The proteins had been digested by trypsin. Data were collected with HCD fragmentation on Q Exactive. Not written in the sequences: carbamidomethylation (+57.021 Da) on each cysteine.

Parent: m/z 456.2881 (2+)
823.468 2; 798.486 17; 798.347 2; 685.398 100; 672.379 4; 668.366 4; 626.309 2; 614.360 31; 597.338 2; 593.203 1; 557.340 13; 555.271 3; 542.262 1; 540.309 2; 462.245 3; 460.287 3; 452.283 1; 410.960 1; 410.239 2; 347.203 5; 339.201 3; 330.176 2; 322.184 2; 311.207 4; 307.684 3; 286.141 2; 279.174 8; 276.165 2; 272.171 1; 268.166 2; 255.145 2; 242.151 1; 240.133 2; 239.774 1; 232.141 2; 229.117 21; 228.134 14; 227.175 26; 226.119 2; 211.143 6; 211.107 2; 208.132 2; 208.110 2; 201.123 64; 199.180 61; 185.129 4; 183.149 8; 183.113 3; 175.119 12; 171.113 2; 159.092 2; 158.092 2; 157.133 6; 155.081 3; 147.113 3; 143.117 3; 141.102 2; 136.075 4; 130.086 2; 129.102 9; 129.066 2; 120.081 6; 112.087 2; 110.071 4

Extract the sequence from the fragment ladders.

Precursor m/z = 456.2881, charge = 2+, neutral mass = 910.562 Da.

y series, C-terminal end first, starting from the mass of water plus a proton (19.018):
y1 175.119: +156.101 = R
y2 276.165: +101.046 = T
y3 347.203: +71.038 = A
y4 460.287: +113.084 = L/I
y5 557.340: +97.053 = P
y6 614.360: +57.020 = G
y7 685.398: +71.038 = A
y8 798.486: +113.088 = L/I
Taking the last y ion from MH+ leaves 113.08 = L/I

In the b series, reading runs from the N-terminus and begins at a proton (1.007):
b2 227.175: +226.168 = maybe L/I + L/I
b(n) 452.283: +225.108 = a gap (could be P + Q, in either order)

We match the spectrum to ILAGPIATR, calculated mass 910.560 Da. The mass differences alone cannot distinguish L from I.

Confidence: 99%
Peak labels: {"y1": 175.119, "y2": 276.165, "y3": 347.203, "y4": 460.287, "y5": 557.340, "y5(2+)": 279.174, "y6": 614.360, "y6(2+)": 307.684, "y7": 685.398, "y8": 798.486, "b2": 227.175, "b5": 452.283, "y1-17": 158.092, "y3-17": 330.176, "y5-17": 540.309, "y6-17": 597.338, "y7-17": 668.366, "a2": 199.180, "int. AG": 129.066, "int. GP": 155.081, "int. LA-28": 157.133, "int. PI-28": 183.149, "int. LA": 185.129, "int. PI": 211.143, "int. AGP": 226.119, "int. LAG": 242.151, "int. GPI": 268.166, "int. LAGP": 339.201, "R-17 immonium": 112.087}